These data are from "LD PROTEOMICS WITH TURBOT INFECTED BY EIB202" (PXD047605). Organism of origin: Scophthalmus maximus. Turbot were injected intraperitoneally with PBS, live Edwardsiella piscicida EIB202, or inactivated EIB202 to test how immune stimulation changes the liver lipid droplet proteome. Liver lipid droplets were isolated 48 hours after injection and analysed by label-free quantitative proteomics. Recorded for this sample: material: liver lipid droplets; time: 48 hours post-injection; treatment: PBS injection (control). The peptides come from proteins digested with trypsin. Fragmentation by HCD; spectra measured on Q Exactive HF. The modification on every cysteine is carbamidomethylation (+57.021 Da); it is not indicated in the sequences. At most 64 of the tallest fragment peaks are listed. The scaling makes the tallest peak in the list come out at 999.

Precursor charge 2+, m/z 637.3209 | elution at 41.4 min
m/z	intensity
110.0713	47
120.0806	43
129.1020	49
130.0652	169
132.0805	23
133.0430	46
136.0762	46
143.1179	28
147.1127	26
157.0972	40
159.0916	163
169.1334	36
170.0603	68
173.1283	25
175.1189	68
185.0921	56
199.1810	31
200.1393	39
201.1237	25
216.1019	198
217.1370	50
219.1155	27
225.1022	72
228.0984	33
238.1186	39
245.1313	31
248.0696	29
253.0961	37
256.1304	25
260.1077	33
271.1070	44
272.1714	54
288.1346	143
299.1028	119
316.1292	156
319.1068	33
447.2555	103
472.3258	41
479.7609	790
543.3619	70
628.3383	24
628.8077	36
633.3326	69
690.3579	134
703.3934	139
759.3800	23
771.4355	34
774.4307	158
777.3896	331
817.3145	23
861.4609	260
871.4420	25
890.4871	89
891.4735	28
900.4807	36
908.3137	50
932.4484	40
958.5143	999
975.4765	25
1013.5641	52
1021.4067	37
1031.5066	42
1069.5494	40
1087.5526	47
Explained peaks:
133.0430 immonium C(cam)
157.0972 int. PS-CO
159.0916 immonium W
175.1189 y1
185.0921 int. PS
238.1186 int. PSA-H2O
256.1304 int. PSA
288.1346 a2
316.1292 b2
319.1068 int. SAC
472.3258 y4
479.7609 y9 2+
543.3619 y5
628.8077 parent-NH3 2+
703.3934 y6
774.4307 y7
861.4609 y8
958.5143 y9
1069.5494 y10-H2O
1087.5526 y10
Candidate peptides:
1. WEPSACAALLR | confident, 99%
Modifications: only the fixed ones; Molecular formula: C56H88N16O16S; Calculated monoisotopic mass: 1272.6285 Da; Precursor error: -1.0 ppm; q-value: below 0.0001; Measured neutral mass: 1272.627 Da